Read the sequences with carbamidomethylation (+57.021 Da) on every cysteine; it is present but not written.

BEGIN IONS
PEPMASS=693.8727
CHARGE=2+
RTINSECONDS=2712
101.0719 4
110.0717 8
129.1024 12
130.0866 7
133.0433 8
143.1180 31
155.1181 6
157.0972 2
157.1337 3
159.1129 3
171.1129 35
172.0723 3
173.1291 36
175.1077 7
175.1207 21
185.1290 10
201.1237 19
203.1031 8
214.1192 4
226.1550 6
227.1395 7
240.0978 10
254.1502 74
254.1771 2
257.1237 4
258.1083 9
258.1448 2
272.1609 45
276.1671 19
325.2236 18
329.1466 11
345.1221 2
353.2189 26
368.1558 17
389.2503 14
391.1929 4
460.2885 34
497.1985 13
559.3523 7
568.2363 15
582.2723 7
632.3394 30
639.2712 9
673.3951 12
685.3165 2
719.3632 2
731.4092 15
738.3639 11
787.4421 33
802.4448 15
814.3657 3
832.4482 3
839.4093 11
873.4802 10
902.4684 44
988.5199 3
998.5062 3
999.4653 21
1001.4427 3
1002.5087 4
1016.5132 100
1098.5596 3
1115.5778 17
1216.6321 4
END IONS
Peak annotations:
a2: 143.1180
internal AL-CO: 157.1337
b2: 171.1129
internal TV-CO: 173.1291
y1: 175.1207
internal AL: 185.1290
internal TV: 201.1237
internal VN: 214.1192
b3-H2O: 254.1502
b3: 272.1609
y2: 276.1671
internal VND: 329.1466
b4-H2O: 353.2189
y3: 389.2503
y4: 460.2885
y5: 559.3523
y6: 673.3951
y7: 787.4421
y8: 902.4684
y9: 1016.5132
y10-NH3: 1098.5596
y10: 1115.5778
y11: 1216.6321
Best candidate: GLTVNDNNVALTR - very high, 99%
Mods: none | Chemical formula: C57H99N19O21 | Theoretical neutral mass: 1385.7263 Da | Error: +3.3 ppm | Share of listed intensity explained: 65% | Bonds covered: 11 of 12 | Residues whose order the peaks leave open: G1-L2

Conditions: Species of origin: Paracoccus denitrificans PD1222. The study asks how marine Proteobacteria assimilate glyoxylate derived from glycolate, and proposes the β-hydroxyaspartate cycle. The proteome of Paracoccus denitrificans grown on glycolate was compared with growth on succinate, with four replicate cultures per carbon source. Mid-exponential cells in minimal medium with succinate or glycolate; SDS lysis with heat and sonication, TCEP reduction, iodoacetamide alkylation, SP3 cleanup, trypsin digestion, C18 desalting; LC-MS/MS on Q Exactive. The sample: strain: PD1222; material: cells; time: mid-exponential phase; extract: SDS lysate, tryptic peptides (SP3). Proteins were subjected to digestion with trypsin. The instrument was Q Exactive.